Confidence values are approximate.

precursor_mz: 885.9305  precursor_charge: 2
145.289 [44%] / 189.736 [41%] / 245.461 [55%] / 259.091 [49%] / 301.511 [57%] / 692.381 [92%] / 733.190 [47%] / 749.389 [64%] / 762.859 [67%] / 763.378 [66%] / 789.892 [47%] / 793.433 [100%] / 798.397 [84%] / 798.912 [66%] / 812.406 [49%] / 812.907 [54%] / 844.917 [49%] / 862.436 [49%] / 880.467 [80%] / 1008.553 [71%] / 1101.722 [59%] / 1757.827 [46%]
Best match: GRFFLATSKEEEEVE
Chance of being right: 0.90
Error: -0.4 ppm
Source protein: Plasma membrane ATPase (ASPBRDRAFT_131155, A0A1L9UCL1)
Protein positions: 1002-1016
Order not shown by the fragments: G1-A6
Explained peaks: 692.381 b(6), 762.859 b(13)++, 793.433 b(7), 812.406 b(14)++, 812.907 b(14)++ isotope, 862.436 b(8)-H2O, 880.467 b(8), 1008.553 b(9)

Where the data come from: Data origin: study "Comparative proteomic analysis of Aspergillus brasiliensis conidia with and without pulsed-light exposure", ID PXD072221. Source organism: Aspergillus brasiliensis CBS 101740. Conditions of this sample: strain: CBS 101740; material: conidia; treatment: untreated control; dose: 0 J/cm2. The digest was prepared with trypsin. For these measurements the instrument was Q Exactive HF.